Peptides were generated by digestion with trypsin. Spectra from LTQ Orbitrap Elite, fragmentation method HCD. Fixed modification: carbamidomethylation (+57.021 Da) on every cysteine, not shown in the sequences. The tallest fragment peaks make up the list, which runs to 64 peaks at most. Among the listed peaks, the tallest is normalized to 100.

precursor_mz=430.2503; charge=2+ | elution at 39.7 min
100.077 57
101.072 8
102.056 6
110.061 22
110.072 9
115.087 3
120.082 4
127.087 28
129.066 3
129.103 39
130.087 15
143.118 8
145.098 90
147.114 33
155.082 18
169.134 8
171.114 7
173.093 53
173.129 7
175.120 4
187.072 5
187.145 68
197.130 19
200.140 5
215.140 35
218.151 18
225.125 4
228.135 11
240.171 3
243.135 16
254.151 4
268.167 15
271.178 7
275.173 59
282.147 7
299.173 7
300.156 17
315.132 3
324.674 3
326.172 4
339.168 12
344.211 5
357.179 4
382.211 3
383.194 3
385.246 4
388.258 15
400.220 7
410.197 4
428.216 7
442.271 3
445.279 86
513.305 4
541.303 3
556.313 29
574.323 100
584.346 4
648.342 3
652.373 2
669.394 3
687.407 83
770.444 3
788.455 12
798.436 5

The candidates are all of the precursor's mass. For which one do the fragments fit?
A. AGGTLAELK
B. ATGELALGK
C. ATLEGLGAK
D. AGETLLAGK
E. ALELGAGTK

Select C (ATLEGLGAK). b and y ions matched to peaks: 4 for A, 6 for B, 10 for C, 5 for D and 2 for E.

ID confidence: confident
Interpreted peaks:
101.072	internal GA-28
102.056	E immonium
129.066	internal GA
129.103	y1-18
130.087	y1-17
143.118	internal GL-28
145.098	a2
147.114	y1
155.082	b2-18
171.114	internal GL
173.093	b2
187.072	internal EG
187.145	internal TL-28
197.130	internal TL-18
200.140	y2-18
215.140	internal TL
218.151	y2
225.125	internal LE-18
228.135	internal GLG
243.135	internal LE
268.167	b3-18
275.173	y3
282.147	internal LEG-18
299.173	internal GLGA
300.156	internal LEG
344.211	y7^2
357.179	internal EGLG
388.258	y4
445.279	y5
556.313	y6-18
574.323	y6
669.394	y7-18
687.407	y7
770.444	y8-18
788.455	y8